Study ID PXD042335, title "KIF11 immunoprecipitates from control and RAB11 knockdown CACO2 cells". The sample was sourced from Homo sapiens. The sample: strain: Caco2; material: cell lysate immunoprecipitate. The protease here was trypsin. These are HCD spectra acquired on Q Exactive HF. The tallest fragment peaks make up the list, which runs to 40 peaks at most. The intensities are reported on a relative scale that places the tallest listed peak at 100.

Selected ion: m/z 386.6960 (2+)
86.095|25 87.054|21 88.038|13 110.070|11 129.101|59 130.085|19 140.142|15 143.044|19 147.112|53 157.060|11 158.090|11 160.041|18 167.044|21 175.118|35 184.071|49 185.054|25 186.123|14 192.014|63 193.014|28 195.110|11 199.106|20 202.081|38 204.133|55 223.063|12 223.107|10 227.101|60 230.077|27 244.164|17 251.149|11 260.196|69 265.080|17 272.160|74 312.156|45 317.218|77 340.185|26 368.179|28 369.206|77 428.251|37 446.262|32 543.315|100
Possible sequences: {"NDPEGIK": "99%"}
Formula: C32H53N9O13; Error: +1.5 ppm; Cleavages seen: 5 of 6; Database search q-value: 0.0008; From protein: E3 ubiquitin-protein ligase TTC3 (TTC3, P53804); Species: Homo sapiens; Neutral mass: 771.377 Da; Order not shown by the fragments: N1-D2
Ion assignments: 147.112 is y1, 260.196 is y2, 317.218 is y3, 446.262 is y4, 543.315 is y5, 272.160 is y5++, 230.077 is b2, 129.101 is y1-H2O, 130.085 is y1-NH3, 428.251 is y4-H2O, 87.054 is a1, 202.081 is a2, 199.106 is int(PE-CO), 227.101 is int(PE), 86.095 is L/I immonium, 88.038 is D immonium